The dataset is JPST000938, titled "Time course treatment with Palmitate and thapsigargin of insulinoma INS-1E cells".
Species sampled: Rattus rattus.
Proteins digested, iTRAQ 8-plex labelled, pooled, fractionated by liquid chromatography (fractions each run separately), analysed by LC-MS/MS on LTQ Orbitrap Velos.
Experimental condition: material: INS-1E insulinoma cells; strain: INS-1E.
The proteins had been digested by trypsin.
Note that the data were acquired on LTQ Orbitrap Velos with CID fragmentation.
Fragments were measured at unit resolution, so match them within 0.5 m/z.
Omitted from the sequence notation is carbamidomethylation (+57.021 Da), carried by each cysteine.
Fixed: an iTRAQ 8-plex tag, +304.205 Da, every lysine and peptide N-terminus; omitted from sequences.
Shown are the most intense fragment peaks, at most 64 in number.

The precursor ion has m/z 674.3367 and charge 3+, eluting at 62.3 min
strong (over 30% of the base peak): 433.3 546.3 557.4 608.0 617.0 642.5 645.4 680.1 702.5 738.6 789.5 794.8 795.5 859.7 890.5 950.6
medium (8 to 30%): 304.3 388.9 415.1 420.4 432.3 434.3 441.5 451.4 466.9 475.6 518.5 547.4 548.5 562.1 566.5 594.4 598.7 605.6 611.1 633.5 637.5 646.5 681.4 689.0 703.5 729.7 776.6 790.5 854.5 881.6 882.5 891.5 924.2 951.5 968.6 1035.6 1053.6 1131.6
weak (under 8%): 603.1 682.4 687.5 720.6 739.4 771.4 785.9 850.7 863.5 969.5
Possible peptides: {"DSSSLSSYTSGVLEER": 0.99}
Modified residues: only the fixed ones
Molecular formula: C77[13C]7H137N22[15N]O34
Share of listed intensity explained: 80%
Bonds covered: 13 of 15
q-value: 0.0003
Measured neutral mass: 2019.988 Da
Residues whose order the peaks leave open: L5-S6
Marked peaks:
| m/z | ion |
|---|---|
| 304.3 | y2 |
| 433.3 | y3 |
| 546.3 | y4 |
| 645.4 | y5 |
| 702.5 | y6 |
| 789.5 | y7 |
| 890.5 | y8 |
| 1053.6 | y9 |
| 420.4 | b1 |
| 594.4 | b3 |
| 681.4 | b4 |
| 881.6 | b6 |
| 968.6 | b7 |
| 1131.6 | b8 |
| 617.0 | b9^2 |
| 689.0 | b11^2 |
| 738.6 | b12^2 |
| 794.8 | b13^2 |
| 859.7 | b14^2 |
| 924.2 | b15^2 |
| 771.4 | y7-H2O |
| 1035.6 | y9-H2O |
| 518.5 | y9-H2O^2 |
| 776.6 | b5-H2O |
| 863.5 | b6-H2O |
| 950.6 | b7-H2O |
| 557.4 | b8-H2O^2 |
| 608.0 | b9-H2O^2 |
| 680.1 | b11-H2O^2 |
| 785.9 | b13-H2O^2 |
| 850.7 | b14-H2O^2 |
| 566.5 | b8^2 or a3 |
| 434.3 | y3+i |
| 547.4 | y4+i |
| 646.5 | y5+i |
| 682.4 | b4+i |
| 703.5 | y6+i |
| 790.5 | y7+i |
| 882.5 | b6+i |
| 891.5 | y8+i |
| 951.5 | b7-H2O+i |
| 969.5 | b7+i |